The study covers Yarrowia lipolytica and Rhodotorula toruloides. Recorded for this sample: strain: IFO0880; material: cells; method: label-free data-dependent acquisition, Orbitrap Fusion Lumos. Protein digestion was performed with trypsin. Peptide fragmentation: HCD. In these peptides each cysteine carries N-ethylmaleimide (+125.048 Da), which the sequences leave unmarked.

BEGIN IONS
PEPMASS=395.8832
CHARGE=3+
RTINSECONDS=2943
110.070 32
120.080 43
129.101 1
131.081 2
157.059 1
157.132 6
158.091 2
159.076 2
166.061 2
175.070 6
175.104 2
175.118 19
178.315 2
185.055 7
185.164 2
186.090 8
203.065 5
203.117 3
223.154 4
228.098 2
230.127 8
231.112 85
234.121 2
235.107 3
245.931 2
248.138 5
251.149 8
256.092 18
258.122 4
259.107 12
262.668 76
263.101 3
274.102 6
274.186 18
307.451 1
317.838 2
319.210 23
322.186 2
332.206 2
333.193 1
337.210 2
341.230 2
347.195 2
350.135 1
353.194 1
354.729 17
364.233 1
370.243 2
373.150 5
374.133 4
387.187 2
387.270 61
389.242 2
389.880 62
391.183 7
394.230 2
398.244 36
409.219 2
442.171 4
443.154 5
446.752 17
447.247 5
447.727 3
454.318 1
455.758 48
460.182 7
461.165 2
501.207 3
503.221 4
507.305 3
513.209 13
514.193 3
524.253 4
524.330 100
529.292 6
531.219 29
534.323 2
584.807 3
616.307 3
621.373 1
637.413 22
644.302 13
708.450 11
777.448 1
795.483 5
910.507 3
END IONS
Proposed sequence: QFDSAIHLVR [almost certain, 99%]
Modified residues: none; Elemental formula: C53H84N16O15; Theoretical neutral mass: 1184.6302 Da; Error: -2.1 ppm; Explained intensity: 81%; Stretches of unproven order: none
Labelled peaks: {"imm. H": 110.070, "imm. F": 120.080, "SA-CO internal": 131.081, "y1-NH3+": 158.091, "SA internal": 159.076, "DS-CO internal": 175.070, "y1+": 175.118, "DS-H2O internal": 185.055, "DS internal": 203.065, "IH-CO internal": 223.154, "FD-CO internal": 235.107, "a2+": 248.138, "IH internal": 251.149, "DSA-H2O internal": 256.092, "b2-H2O+": 258.122, "b2-NH3+": 259.107, "y4++": 262.668, "FD internal": 263.101, "DSA internal": 274.102, "y2+": 274.186, "y5++": 319.210, "AIH internal": 322.186, "FDS internal": 350.135, "y6++": 354.729, "IHL internal": 364.233, "y3-NH3+": 370.243, "b3-H2O+": 373.150, "b3-NH3+": 374.133, "DSAI internal": 387.187, "y3+": 387.270, "y7-H2O++": 389.242, "precursor-H2O+++": 389.880, "b7-H2O++": 391.183, "y7++": 398.244, "SAIH internal": 409.219, "y8-H2O++": 446.752, "y8-NH3++": 447.247, "b8-H2O++": 447.727, "y8++": 455.758, "b4-H2O+": 460.182, "b4-NH3+": 461.165, "y4-NH3+": 507.305, "y4+": 524.330, "y9++": 529.292, "b5-H2O+": 531.219, "y5+": 637.413, "b6-H2O+": 644.302, "y6+": 708.450, "y7+": 795.483, "y8+": 910.507}